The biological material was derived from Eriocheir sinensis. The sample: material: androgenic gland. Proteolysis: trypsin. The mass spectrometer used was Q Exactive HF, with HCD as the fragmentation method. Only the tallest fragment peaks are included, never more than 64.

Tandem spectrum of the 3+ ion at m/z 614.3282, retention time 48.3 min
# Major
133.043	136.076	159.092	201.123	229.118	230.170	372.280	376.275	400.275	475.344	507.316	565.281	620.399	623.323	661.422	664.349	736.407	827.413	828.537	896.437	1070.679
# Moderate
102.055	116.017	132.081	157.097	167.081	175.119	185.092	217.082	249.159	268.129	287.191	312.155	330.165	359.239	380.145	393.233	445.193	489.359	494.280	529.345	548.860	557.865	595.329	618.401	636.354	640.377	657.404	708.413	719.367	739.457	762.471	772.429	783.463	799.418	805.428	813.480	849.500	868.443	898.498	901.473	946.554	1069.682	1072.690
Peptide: (+229.16)-DYGVYLEDQGIALR [0.98]
PTMs: a TMT 6/10/11-plex tag on the N-terminus | Chemical formula: C80[13C]4H130N19[15N]O26 | Calculated monoisotopic mass: 1839.9570 Da | Error: +3.1 ppm | Cleavages seen: 9 of 13 | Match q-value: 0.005 | Precursor neutral mass: 1839.963 Da | Residues the ladder does not order: D1-G3, G10-I11, A12-L13
Peak assignments: 102.055 = imm. E | 136.076 = imm. Y | 175.119 = y1 | 230.170 = intact tag | 359.239 = y3 | 529.345 = y5 | 565.281 = b3 | 636.354 = a4 | 640.377 = y6-NH3 | 657.404 = y6 | 664.349 = b4 | 772.429 = y7 | 799.418 = a5 | 827.413 = b5 | 901.473 = y8